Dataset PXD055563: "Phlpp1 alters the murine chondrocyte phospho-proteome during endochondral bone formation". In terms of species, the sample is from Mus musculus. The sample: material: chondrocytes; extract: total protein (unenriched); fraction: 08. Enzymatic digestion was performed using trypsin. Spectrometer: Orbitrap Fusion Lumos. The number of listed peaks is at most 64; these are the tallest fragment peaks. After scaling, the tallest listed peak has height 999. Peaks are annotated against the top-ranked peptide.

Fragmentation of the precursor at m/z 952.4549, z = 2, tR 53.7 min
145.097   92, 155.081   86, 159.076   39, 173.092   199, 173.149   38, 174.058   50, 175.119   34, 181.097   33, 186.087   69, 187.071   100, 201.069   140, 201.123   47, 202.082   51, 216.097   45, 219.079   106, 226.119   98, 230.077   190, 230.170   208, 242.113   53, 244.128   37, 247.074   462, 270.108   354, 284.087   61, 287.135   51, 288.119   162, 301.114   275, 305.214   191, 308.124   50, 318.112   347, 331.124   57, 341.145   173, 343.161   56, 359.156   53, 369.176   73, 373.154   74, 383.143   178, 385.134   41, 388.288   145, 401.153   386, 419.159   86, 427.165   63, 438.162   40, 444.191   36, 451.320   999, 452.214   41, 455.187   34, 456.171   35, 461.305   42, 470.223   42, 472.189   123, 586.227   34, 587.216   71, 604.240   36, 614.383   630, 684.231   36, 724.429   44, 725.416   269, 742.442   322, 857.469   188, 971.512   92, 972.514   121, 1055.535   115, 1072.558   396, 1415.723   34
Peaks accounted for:
  145.097 internal AT-CO
  155.081 internal AT-H2O
  159.076 internal DA-CO
  173.092 internal AT
  186.087 internal AN
  187.071 internal DA
  202.082 internal ND-CO
  216.097 internal TN
  219.079 a2
  226.119 internal ATA-H2O
  230.077 internal ND
  244.128 internal ATA
  247.074 b2
  270.108 internal DAT-H2O
  287.135 internal TAN
  288.119 internal DAT
  301.114 internal AND
  305.214 intact tag
  318.112 b3
  331.124 internal TND
  343.161 internal NDI
  359.156 internal DATA
  401.153 b4-H2O
  419.159 b4
  451.320 y1
  472.189 b5-H2O
  586.227 b6-H2O
  587.216 b6-NH3
  604.240 b6
  614.383 y2
  724.429 y3-H2O
  725.416 y3-NH3
  742.442 y3
  857.469 y4
  971.512 y5
  1055.535 y6-NH3
  1072.558 y6
Candidates, best first:
1. MDATANDITNDQYK[TMTpro] | 0.99
Mods: a TMTpro tag on K14; Molecular formula: C73[13C]7H127N19[15N]2O30S; Calculated mass: 1902.8954 Da; Precursor error: -0.1 ppm; Backbone bonds with an ion: 10 of 13; Protein: Protein disulfide-isomerase A4 (Pdia4, P08003); Observed mass: 1902.895 Da; Order taken from the database: M1-D2, A5-N6, D7-I8